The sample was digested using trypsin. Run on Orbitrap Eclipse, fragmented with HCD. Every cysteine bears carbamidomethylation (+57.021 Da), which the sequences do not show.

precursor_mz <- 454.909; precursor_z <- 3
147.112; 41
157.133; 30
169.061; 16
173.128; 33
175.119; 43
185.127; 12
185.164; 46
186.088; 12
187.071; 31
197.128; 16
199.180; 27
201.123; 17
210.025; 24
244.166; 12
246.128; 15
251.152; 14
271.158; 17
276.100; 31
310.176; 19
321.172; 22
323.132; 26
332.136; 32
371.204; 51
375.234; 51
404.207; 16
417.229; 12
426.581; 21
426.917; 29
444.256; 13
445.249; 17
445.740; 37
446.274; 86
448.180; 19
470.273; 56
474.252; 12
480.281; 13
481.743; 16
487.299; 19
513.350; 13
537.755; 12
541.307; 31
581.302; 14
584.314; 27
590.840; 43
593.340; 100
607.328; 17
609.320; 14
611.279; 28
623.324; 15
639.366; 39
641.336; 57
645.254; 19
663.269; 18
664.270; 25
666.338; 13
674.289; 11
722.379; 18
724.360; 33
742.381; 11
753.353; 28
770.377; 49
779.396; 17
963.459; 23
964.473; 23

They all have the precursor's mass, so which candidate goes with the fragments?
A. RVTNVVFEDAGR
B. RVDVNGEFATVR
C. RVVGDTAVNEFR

B. b and y ions matched: 1 for A, 12 for B and 1 for C.

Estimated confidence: 99%
Peak labels: 175.119 (y(1)) | 321.172 (b(6) 2+) | 371.204 (b(3)) | 375.234 (y(3)) | 446.274 (y(4)) | 448.180 (int NGEF) | 470.273 (b(4)) | 584.314 (b(5)) | 593.340 (y(5)) | 623.324 (b(6)-H2O) | 641.336 (b(6)) | 722.379 (y(6)) | 742.381 (a(7)) | 753.353 (b(7)-NH3) | 770.377 (b(7)) | 779.396 (y(7))